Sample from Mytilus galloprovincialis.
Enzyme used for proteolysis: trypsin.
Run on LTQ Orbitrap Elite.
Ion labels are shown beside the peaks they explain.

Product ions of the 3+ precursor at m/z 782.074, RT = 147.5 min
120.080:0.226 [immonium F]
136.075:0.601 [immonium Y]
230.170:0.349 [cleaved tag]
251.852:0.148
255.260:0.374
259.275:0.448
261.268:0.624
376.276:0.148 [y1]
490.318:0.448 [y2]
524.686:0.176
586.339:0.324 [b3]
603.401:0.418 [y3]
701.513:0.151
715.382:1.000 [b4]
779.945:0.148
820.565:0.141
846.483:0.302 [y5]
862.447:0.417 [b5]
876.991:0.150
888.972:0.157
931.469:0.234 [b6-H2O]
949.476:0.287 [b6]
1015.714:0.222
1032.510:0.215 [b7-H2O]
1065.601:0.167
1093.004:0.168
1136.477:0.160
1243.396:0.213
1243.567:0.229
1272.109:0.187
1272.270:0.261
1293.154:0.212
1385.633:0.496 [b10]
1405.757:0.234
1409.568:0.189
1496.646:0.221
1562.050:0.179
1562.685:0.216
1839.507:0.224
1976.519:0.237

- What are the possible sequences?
  (tmt)-QVEEFSTYGDLNEINK(tmt) 0.99

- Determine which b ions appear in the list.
  b3, b4, b5, b6 and b10.

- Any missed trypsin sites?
  No.

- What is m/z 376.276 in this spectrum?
  m/z 376.276: y1, the last residue (K), charge 1+.